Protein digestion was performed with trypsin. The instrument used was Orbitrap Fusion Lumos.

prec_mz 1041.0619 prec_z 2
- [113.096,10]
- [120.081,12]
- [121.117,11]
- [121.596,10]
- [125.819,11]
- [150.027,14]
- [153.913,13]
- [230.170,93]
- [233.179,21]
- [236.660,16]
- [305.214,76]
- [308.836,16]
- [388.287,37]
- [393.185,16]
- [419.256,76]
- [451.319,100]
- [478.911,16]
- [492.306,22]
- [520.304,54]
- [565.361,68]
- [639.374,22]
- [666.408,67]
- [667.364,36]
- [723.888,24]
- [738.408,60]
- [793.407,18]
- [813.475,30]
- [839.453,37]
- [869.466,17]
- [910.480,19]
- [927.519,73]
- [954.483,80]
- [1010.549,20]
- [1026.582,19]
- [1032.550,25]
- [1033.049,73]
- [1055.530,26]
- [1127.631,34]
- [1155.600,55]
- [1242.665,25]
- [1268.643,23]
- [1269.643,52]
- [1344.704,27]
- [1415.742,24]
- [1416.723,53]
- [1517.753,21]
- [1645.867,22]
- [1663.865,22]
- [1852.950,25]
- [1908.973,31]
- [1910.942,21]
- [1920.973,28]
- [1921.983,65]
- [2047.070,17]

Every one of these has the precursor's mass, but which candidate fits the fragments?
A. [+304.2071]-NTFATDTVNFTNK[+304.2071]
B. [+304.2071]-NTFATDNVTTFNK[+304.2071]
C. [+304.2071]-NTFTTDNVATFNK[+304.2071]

(A)
Matches among the b and y ions: 15 for A, 12 for B and 9 for C.

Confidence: very high
Ions assigned:
451.32 y1
565.36 y2
666.41 y3
813.48 y4
927.52 y5
1026.58 y6
1127.63 y7
1242.67 y8
419.26 b1
520.30 b2
738.41 b4
839.45 b5
954.48 b6
1055.53 b7
1268.64 b9
492.31 a2
639.37 a3
1032.55 parent-NH3 2+
120.08 immonium F
305.21 tag ion